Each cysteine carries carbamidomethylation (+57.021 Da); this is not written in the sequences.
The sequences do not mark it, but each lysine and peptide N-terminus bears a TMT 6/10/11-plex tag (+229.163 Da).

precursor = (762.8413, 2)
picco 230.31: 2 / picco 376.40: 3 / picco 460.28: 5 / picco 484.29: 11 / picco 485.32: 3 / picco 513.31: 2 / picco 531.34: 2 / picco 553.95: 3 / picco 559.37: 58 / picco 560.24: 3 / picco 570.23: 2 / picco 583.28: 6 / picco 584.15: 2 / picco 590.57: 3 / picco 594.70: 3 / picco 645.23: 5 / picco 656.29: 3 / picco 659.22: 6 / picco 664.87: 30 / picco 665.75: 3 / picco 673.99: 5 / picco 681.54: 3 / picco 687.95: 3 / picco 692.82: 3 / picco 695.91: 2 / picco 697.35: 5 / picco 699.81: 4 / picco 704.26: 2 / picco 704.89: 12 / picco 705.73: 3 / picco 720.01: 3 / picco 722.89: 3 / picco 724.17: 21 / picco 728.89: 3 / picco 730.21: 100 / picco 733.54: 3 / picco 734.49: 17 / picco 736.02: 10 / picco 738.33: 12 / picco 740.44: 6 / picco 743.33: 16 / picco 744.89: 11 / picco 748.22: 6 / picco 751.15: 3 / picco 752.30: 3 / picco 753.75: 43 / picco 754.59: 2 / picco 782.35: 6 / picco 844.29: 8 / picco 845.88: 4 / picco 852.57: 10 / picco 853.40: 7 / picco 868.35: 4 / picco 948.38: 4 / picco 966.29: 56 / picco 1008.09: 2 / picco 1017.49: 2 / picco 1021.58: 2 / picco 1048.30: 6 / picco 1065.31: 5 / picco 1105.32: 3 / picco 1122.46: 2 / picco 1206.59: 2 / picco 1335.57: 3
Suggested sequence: TEVPGS(ph)PAGTEGN - secure
PTMs: phosphorylation on S6
Formula: C57[13C]4H99N15[15N]O27P
Precursor mass error: -1.8 ppm
Backbone bonds with an ion: 7 of 12
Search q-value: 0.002
Source protein: Leucine-rich repeat flightless-interacting protein 1 (LRRFIP1, Q32MZ4)
Species: Homo sapiens
Measured neutral mass: 1523.668 Da
Order taken from the database: T1-E2, G5-S6, P7-G9, G12-N13
Fragment matches: 645.23: y7, 966.29: y10 +PGS(ph), 1065.31: y11 +V, 460.28: b2 +TE, 559.37: b3 +V, 656.29: b4 +P, 1105.32: b9, 1206.59: b10 +T, 1335.57: b11 +E, 868.35: y10-H3PO4, 948.38: y10-H2O, 782.35: b6-H3PO4, 753.75: precursor-H2O++, 560.24: b3 iso1

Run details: The origin of the sample is Homo sapiens. Conditions of this sample: strain: HEK293T; material: cells; extract: phosphopeptide enrichment (Fe-NTA); fraction: 5. Peptides were produced with trypsin as the protease. Run on Orbitrap Fusion Lumos, fragmented with CID. Fragment masses are of low resolution, good to about 0.5 m/z.